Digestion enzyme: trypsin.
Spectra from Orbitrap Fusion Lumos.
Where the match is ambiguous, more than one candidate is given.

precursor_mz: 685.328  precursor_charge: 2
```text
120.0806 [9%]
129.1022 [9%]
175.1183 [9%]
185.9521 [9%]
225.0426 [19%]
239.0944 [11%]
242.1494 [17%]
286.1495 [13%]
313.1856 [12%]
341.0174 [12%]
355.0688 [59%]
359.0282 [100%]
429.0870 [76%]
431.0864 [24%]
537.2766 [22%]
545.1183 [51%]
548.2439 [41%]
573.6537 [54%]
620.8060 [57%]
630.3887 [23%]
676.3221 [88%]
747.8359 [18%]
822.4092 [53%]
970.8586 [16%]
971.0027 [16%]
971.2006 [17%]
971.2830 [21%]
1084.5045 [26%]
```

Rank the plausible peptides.
#1 ERFDGVESQFR 99%

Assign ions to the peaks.
y1	175.12
y4	537.28
y7	822.41
y9	1084.50
y10(2+)	620.81
b2	286.15
b4	548.24
p-H2O(2+)	676.32
immonium F	120.08

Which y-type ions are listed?
y1, y4, y7, y9 and y10.

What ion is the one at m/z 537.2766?
You are looking at y4 at m/z 537.2766, which corresponds to the last 4 residues (SQFR), charge 1+.

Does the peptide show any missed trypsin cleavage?
The enzyme failed to cut after R2, giving a count of 1.